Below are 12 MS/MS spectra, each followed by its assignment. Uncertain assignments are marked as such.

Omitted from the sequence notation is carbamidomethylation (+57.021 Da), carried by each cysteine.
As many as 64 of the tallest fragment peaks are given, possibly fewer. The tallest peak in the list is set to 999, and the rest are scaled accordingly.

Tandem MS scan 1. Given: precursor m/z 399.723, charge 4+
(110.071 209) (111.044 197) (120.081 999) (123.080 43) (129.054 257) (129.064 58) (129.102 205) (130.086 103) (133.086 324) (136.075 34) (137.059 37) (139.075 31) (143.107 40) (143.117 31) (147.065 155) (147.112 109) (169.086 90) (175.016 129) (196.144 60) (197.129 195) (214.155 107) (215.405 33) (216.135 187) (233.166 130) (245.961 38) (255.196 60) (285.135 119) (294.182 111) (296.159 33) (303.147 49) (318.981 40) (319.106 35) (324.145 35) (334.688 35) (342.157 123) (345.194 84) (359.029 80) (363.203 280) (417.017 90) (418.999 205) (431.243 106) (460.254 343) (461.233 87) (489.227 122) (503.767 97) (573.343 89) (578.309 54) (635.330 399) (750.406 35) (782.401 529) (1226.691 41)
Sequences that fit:
1. SKFPLQLFGFHFK 0.99
Share of listed intensity explained: 60% | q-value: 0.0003 | Residues the ladder does not order: S1-K2, Q6-L7
Annotation:
ion	m/z
imm H	110.071
imm F	120.081
y1-H2O	129.102
y1-NH3	130.086
y1	147.112
b2	216.135
internal-FH	285.135
y2	294.182
internal-GFH	342.157
b3-H2O	345.194
b3	363.203
y3	431.243
b4	460.254
internal-FGFH	489.227
y8-NH3²⁺	503.767
b5	573.343
y4	578.309
y5	635.330
y6	782.401

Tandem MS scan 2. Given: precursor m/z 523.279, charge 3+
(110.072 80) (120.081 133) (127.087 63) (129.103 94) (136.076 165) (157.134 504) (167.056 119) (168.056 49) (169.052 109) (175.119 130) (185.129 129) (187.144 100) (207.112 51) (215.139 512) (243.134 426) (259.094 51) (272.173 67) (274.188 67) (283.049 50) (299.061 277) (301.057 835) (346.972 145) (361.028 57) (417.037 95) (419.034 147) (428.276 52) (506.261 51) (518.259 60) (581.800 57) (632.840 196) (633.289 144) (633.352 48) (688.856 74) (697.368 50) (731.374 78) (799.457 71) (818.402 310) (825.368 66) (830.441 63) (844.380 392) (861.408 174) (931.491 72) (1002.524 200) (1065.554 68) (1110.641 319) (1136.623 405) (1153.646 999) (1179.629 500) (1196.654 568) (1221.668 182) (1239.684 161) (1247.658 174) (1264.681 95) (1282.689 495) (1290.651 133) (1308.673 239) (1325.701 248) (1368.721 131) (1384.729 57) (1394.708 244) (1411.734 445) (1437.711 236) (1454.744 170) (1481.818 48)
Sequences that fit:
1. KWLEDHKLEDVR 0.60
Annotation:
ion	m/z
imm H	110.072
y1	175.119
y2	274.188
y8²⁺	506.261
y4	518.259
b9-NH3²⁺	581.800
b11-NH3²⁺	688.856
b11²⁺	697.368
b9	1179.629

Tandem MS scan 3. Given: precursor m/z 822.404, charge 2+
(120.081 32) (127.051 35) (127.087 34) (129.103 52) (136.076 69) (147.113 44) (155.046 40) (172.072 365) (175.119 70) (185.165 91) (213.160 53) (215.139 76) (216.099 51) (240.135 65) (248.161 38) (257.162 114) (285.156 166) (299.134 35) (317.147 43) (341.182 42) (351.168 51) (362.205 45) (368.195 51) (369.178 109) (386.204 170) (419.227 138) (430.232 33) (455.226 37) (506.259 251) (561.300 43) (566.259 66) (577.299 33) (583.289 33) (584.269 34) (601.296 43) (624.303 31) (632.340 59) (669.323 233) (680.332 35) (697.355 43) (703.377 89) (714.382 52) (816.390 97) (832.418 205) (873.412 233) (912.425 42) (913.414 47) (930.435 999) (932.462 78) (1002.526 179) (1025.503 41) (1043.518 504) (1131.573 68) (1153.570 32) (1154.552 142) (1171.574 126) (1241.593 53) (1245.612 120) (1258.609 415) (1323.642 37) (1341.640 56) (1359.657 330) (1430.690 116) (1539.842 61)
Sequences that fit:
1. GNITSQLGGFYSGNTK 0.99
Share of listed intensity explained: 77% | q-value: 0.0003 | Residues the ladder does not order: G1-N2
Annotation:
ion	m/z
imm F	120.081
y1-H2O	129.103
imm Y	136.076
y1	147.113
b2-NH3	155.046
b2	172.072
internal-IT	215.139
internal-SQ	216.099
y2	248.161
a3	257.162
b3	285.156
internal-TSQ-H2O	299.134
internal-TSQ	317.147
y3	362.205
b4-H2O	368.195
b4-NH3	369.178
b4	386.204
y4	419.227
internal-ITSQ	430.232
b5-H2O	455.226
y5	506.259
b6-H2O	583.289
b6-NH3	584.269
b6	601.296
y6	669.323
y13²⁺	680.332
b7-NH3	697.355
b7	714.382
y7	816.390
y8	873.412
y9-H2O	912.425
y9-NH3	913.414
y9	930.435
y10-H2O	1025.503
y10	1043.518
y11-H2O	1153.570
y11-NH3	1154.552
y11	1171.574
y12-NH3	1241.593
y12	1258.609
y13-H2O	1341.640
y13	1359.657

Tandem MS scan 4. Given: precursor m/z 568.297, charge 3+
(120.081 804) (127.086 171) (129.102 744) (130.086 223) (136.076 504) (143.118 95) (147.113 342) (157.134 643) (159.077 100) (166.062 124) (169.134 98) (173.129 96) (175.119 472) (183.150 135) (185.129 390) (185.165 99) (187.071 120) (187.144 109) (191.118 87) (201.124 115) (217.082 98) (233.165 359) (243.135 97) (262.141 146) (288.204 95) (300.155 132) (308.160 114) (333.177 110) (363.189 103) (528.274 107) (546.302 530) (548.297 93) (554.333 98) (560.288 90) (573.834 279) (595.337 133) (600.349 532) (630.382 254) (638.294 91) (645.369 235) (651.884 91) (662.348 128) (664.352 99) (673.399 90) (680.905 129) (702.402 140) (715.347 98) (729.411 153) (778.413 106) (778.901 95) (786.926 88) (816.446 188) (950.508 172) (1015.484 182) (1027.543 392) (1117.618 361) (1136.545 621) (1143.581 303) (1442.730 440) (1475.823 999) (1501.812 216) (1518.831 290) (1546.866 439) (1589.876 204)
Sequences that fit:
1. FLDALKGENDPEAKR 0.99
Share of listed intensity explained: 23% | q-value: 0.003 | Residues the ladder does not order: A4-L5, G7-D10, P11-K14
Annotation:
ion	m/z
imm F	120.081
y1	175.119
a2	233.165
internal-LDA	300.155
y5	600.349
y12²⁺	664.352
y14²⁺	778.413
y9	1015.484
y10	1143.581
y13	1442.730

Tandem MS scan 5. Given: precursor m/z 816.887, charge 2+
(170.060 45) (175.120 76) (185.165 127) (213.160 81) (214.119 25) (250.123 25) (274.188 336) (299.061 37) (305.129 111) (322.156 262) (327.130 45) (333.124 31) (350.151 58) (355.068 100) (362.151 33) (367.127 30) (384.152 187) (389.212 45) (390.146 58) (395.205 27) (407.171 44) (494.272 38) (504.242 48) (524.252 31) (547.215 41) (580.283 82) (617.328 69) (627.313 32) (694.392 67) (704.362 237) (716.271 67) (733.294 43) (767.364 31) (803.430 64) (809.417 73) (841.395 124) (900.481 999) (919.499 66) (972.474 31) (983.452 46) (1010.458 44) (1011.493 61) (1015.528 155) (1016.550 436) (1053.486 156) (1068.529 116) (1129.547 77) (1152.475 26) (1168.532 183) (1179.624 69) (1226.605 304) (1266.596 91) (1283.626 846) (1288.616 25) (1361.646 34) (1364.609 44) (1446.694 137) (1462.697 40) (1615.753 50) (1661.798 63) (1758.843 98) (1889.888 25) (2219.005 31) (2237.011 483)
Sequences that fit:
1. WYGPNDPVSLDDVR 0.99
Share of listed intensity explained: 53% | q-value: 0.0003 | Residues the ladder does not order: P4-D6
Annotation:
ion	m/z
y1	175.120
y2	274.188
a2	322.156
internal-PND	327.130
b2	350.151
internal-GPND	384.152
y3	389.212
b3	407.171
y4	504.242
y5	617.328
y6	704.362
b6-NH3	716.271
b6	733.294
y7	803.430
y8	900.481
b10	1129.547
y11	1226.605
y12-NH3	1266.596
y12	1283.626
y13	1446.694

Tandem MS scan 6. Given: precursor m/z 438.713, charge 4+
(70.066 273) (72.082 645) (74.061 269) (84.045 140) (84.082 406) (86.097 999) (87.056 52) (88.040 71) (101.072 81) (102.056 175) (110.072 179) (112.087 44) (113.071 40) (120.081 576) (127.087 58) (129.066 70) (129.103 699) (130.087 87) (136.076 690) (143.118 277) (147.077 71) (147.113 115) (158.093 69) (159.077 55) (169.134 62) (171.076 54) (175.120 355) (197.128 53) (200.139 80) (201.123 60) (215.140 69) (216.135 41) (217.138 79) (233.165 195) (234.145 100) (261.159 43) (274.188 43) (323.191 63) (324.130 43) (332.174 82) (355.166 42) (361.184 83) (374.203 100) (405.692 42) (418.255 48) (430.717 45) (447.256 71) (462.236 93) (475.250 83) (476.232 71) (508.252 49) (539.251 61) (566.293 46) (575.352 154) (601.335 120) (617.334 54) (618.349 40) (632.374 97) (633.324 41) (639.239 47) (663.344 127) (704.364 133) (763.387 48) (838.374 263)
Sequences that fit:
1. AKDAEGHELVYTGM(ox)SK 0.90
Share of listed intensity explained: 56% | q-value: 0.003 | Residues the ladder does not order: A1-K2, D3-H7, V10-Y11, T12-M14
Annotation:
ion	m/z
imm V	72.082
y1²⁺	74.061
imm E-H2O	84.045
imm K-NH3	84.082
imm L/I	86.097
imm D	88.040
imm E	102.056
imm H	110.072
y1-H2O	129.103
y1-NH3	130.087
imm Y	136.076
y1	147.113
b2	200.139
y2-H2O	216.135
y2	234.145
internal-EGH	324.130
b7²⁺	355.166
y4-CH4SO	374.203
y5-CH4SO	475.250
b9²⁺	476.232
y5	539.251
b8	838.374

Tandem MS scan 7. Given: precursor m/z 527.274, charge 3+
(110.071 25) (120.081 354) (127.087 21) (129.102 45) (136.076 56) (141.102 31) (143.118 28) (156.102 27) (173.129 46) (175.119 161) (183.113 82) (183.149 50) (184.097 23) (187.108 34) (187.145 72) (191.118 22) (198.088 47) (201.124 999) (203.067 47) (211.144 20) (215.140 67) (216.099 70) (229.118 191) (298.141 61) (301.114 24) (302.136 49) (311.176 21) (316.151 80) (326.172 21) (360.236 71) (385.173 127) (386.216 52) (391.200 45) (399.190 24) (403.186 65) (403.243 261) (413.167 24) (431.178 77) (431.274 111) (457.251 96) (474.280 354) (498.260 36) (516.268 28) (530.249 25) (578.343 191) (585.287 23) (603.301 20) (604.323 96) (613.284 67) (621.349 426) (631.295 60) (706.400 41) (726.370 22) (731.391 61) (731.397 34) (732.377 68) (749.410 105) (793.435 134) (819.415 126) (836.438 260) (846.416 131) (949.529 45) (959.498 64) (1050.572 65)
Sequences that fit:
1. DQIHHLASGFLWR 0.85
Share of listed intensity explained: 37% | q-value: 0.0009 | Residues the ladder does not order: D1-H5, A7-G9, L11-W12
Annotation:
ion	m/z
imm H	110.071
imm F	120.081
y1	175.119
a2	216.099
y4²⁺	311.176
b5²⁺	316.151
y3-NH3	457.251
y3	474.280
internal-QIHH	516.268
a5	603.301
y4-NH3	604.323
b5-H2O	613.284
y4	621.349
b5	631.295
b6-H2O	726.370
y7-NH3	819.415
y7	836.438
y8	949.529

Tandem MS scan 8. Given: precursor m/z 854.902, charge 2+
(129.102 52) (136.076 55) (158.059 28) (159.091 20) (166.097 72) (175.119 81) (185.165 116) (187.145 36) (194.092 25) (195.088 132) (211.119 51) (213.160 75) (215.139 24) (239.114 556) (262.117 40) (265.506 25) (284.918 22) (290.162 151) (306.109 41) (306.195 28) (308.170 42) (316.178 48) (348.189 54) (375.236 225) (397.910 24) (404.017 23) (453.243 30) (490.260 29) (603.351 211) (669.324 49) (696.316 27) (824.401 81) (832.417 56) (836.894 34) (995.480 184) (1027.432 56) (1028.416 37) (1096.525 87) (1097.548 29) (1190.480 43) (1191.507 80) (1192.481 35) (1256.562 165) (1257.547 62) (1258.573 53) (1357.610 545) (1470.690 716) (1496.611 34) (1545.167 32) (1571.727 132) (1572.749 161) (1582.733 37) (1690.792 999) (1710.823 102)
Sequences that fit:
1. HTLTCTYNDLDTVR 0.99
Share of listed intensity explained: 52% | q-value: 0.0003 | Residues the ladder does not order: N8-D9, T12-V13
Annotation:
ion	m/z
imm Y	136.076
y1	175.119
internal-TL-CO	187.145
a2	211.119
internal-TL	215.139
b2	239.114
y3	375.236
b4	453.243
y4	490.260
y5	603.351
b6-H2O	696.316
y7	832.417
y8	995.480
y9	1096.525
y10	1256.562
y11	1357.610
y12	1470.690
y13	1571.727

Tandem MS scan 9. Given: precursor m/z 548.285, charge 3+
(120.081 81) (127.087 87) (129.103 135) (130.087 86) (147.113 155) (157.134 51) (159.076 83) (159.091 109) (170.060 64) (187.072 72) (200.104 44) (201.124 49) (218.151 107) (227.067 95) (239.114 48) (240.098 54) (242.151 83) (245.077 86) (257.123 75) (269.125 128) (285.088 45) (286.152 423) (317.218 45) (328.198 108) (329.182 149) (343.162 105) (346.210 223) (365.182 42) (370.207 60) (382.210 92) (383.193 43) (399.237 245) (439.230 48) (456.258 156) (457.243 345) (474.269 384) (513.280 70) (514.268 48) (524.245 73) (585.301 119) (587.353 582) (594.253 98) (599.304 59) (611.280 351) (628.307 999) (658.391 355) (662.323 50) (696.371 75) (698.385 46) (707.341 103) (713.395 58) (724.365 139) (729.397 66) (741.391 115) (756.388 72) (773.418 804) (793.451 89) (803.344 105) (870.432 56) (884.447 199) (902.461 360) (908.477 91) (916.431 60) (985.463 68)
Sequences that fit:
1. LAGLSGQNEDQNVGIK 0.90
Share of listed intensity explained: 31% | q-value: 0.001 | Residues the ladder does not order: L1-G3, L4-N8, Q11-V13, G14-I15
Annotation:
ion	m/z
y1-H2O	129.103
y1-NH3	130.087
y1	147.113
a2	157.134
b3	242.151
y3	317.218
internal-AGLS	329.182
y6	658.391
a8	713.395
b8-NH3	724.365
b8	741.391
y7-NH3	756.388
y7	773.418
b9	870.432
y8-H2O	884.447
y8	902.461
b10	985.463

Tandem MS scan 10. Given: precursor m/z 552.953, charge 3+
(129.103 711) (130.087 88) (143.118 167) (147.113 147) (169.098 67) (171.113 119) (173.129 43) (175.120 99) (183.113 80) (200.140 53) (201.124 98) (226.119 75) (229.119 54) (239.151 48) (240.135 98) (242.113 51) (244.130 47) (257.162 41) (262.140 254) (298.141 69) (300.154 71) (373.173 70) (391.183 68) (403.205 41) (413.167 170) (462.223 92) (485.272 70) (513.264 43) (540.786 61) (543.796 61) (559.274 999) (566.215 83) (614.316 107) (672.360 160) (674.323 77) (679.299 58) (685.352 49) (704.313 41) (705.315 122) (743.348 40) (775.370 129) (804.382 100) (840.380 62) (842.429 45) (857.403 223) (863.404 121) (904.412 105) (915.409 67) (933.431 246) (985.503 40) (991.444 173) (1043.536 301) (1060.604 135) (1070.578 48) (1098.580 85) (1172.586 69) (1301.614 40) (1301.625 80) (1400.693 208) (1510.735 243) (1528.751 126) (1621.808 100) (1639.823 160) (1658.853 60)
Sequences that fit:
1. KQVEEAGDKLPAEDK 0.99
Share of listed intensity explained: 64% | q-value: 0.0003 | Residues the ladder does not order: G7-D8
Annotation:
ion	m/z
y1-H2O	129.103
y1-NH3	130.087
y1	147.113
internal-PA	169.098
internal-VE-CO	201.124
internal-VE	229.119
b2-H2O	239.151
b2-NH3	240.135
y2-H2O	244.130
b2	257.162
y2	262.140
internal-PAE	298.141
y3-H2O	373.173
y3	391.183
internal-PAED	413.167
y4	462.223
b4	485.272
y10-H2O²⁺	513.264
b10-H2O²⁺	540.786
y5	559.274
b5	614.316
y6	672.360
b6	685.352
b8-NH3	840.380
b8	857.403
b9	985.503
y10	1043.536
b10	1098.580
y11	1172.586
y12	1301.625
y13	1400.693
b14	1510.735
y14	1528.751

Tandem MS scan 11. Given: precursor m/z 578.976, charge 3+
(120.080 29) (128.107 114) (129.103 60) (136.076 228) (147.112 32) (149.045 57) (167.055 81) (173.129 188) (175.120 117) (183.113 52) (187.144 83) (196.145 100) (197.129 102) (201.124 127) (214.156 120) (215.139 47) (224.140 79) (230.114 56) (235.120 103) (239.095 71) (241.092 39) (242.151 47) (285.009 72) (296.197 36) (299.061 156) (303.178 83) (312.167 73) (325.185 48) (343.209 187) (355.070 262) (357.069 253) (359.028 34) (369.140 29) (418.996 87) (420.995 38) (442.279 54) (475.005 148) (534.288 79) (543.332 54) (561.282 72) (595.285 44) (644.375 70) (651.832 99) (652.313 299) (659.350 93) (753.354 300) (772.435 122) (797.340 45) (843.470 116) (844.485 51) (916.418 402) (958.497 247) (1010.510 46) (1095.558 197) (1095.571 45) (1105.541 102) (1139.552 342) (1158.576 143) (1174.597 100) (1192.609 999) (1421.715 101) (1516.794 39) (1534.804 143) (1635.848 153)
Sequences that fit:
1. VTLTQPHDAGATTVPAR 0.99
Share of listed intensity explained: 45% | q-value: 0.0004 | Residues the ladder does not order: T4-P6, G10-A11, P15-A16
Annotation:
ion	m/z
a2	173.129
y1	175.120
b2-H2O	183.113
internal-TL-CO	187.144
internal-VP	197.129
b2	201.124
internal-TL	215.139
internal-TQ	230.114
internal-PH	235.120
b3-H2O	296.197
y3	343.209
y4	442.279
y5	543.332
y6	644.375
y13-H2O²⁺	651.832
y8	772.435
y9	843.470
y10	958.497
y11	1095.558
b12-H2O	1174.597
b12	1192.609
y14	1421.715
y15-H2O	1516.794
y15	1534.804
y16	1635.848

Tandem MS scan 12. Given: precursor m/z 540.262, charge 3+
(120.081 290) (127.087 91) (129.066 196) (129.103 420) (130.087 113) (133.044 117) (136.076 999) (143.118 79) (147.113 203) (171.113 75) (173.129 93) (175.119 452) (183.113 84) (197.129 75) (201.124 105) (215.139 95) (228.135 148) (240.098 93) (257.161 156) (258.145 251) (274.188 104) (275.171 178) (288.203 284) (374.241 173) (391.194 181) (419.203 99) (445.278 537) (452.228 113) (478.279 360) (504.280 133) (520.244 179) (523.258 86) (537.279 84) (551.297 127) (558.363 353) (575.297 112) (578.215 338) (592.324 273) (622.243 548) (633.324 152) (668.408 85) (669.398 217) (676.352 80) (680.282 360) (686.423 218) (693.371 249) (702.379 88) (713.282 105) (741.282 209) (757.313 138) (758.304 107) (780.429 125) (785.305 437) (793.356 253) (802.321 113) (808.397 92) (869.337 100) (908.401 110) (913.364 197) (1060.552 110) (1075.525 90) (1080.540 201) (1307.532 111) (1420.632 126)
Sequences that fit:
1. EGIHTCLDTNGFVR 0.90
Share of listed intensity explained: 22% | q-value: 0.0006 | Residues the ladder does not order: E1-L7, G11-F12
Annotation:
ion	m/z
imm F	120.081
imm C(cam)	133.044
y1	175.119
y2-NH3	257.161
y2	274.188
b4-H2O	419.203
y4	478.279
y5-NH3	575.297
y5	592.324
b6-H2O	680.282
y6	693.371
y7	808.397
b8-H2O	908.401

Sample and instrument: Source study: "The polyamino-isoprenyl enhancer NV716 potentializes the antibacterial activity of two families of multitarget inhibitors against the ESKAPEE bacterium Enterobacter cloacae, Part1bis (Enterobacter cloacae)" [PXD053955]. This sample is of Enterobacter cloacae origin. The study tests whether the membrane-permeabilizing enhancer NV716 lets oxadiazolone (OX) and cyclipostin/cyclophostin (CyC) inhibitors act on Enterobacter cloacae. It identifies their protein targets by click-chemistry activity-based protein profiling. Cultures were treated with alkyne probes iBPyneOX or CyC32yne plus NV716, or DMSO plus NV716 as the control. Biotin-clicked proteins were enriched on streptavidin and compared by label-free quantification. The peptides come from proteins digested with trypsin. Analysis was carried out on Q Exactive Plus. Note that fragments of known charge are reported as if singly charged.